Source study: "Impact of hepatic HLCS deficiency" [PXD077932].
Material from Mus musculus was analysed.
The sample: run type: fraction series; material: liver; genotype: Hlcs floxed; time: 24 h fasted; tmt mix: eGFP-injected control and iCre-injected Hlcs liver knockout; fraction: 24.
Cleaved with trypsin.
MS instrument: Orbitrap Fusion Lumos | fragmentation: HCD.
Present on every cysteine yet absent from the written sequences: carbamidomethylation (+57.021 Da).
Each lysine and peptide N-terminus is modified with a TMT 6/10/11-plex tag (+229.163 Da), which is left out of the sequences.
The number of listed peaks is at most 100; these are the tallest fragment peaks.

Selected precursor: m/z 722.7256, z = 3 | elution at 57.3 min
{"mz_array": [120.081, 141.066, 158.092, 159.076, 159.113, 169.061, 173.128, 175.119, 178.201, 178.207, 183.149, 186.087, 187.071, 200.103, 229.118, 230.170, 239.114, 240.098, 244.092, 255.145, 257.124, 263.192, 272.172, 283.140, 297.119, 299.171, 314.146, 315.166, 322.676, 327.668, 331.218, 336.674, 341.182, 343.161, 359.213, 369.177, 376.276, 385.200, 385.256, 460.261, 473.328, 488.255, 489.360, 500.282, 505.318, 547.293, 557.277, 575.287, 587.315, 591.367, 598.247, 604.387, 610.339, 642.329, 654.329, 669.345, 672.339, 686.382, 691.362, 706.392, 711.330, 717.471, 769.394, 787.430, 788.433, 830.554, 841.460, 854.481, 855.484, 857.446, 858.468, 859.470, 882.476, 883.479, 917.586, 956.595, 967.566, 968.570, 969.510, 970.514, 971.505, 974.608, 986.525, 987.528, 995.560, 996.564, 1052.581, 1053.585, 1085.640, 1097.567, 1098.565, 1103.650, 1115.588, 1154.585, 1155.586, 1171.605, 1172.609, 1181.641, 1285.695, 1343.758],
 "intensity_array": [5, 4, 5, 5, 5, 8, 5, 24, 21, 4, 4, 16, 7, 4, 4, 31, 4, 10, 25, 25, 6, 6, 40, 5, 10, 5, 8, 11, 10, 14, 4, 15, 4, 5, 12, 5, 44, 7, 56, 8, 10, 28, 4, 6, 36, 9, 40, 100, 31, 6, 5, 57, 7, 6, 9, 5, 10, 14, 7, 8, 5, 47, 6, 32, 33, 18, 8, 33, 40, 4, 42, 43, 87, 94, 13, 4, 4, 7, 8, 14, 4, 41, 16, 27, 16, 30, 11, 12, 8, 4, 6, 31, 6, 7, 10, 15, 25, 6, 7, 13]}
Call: EESPPLIGQQATVSDIPR (99%)
Chemical formula: C91[13C]4H157N24[15N]O32 | Precursor error: +0.9 ppm | Matched intensity: 54% | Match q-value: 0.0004 | From protein: Fibronectin (Fn1, P11276) | Location: 1525-1542 | Taxon: Mus musculus | Precursor neutral mass: 2165.155 Da | Residues the ladder does not order: none
Assignments: 575.29 -> b3, 883.48 -> b6+i, 882.48 -> b6, 385.26 -> y3, 859.47 -> y8+i, 858.47 -> y8, 557.28 -> b3-H2O, 272.17 -> y2, 788.43 -> y7+i, 854.48 -> a6, 787.43 -> y7, 230.17 -> intact tag, 587.32 -> y5, 488.26 -> b2, 255.15 -> y2-NH3, 175.12 -> y1, 995.56 -> b7, 986.53 -> y9, 1171.61 -> y11, 686.38 -> y6, 359.21 -> b1, 1053.59 -> b8+i, 1052.58 -> b8, 1155.59 -> y11-NH3+i, 672.34 -> b4, 654.33 -> b4-H2O, 547.29 -> a3, 314.15 -> internal GQQ, 460.26 -> a2, 1154.59 -> y11-NH3, 500.28 -> y4, 769.39 -> b5, 158.09 -> y1-NH3, 299.17 -> internal IGQ, 331.22 -> a1, 967.57 -> a7, 1097.57 -> y10-NH3